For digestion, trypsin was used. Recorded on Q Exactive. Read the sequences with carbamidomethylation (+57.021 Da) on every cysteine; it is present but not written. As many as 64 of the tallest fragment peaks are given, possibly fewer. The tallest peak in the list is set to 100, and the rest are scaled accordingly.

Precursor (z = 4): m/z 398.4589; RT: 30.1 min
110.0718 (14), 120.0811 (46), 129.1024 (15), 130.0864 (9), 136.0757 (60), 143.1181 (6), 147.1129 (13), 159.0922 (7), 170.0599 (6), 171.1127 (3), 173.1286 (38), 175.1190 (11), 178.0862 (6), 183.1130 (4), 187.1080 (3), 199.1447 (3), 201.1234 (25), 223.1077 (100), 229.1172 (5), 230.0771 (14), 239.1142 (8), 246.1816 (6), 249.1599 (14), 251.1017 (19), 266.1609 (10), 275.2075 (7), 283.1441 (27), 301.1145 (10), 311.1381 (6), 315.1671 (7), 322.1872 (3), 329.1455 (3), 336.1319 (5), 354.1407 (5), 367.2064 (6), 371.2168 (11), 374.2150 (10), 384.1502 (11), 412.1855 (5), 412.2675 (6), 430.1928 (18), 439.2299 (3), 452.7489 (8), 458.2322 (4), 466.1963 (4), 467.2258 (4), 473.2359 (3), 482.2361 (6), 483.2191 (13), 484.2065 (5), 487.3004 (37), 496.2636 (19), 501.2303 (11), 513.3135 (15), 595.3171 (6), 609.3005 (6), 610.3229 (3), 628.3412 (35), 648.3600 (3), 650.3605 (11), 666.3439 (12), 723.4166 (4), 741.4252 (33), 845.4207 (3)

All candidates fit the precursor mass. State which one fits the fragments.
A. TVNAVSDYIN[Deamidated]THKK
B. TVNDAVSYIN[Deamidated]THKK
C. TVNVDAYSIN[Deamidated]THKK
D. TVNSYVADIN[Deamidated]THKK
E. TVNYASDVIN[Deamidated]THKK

Choice B, TVNDAVSYIN[Deamidated]THKK.

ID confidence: almost certain
Assignments: SY-CO internal at 223.1077; immonium Y at 136.0757; a2 at 173.1286; y5 at 628.3412; y6 at 741.4252; b2 at 201.1234; SY internal at 251.1017; y8++ at 496.2636; b4 at 430.1928; y1-H2O at 129.1024; y4 at 513.3135; immonium H at 110.0718; ND internal at 230.0771; y1 at 147.1129; b5-H2O at 483.2191; y6++ at 371.2168; b5 at 501.2303; NDA internal at 301.1145; HK internal at 266.1609; y1-NH3 at 130.0864; y7++ at 452.7489; TH internal at 239.1142; b3 at 315.1671; y2 at 275.2075; AV-CO internal at 143.1181; y3 at 412.2675; b13+++ at 482.2361; THK internal at 367.2064; b5-NH3 at 484.2065; N[Deamidated]TH internal at 354.1407; b4-H2O at 412.1855; IN[Deamidated] internal at 229.1172; N[Deamidated]TH-H2O internal at 336.1319; y6-H2O at 723.4166; IN[Deamidated]TH internal at 467.2258; b2-H2O at 183.1130; AV internal at 171.1127; VS internal at 187.1080; VND internal at 329.1455; a5 at 473.2359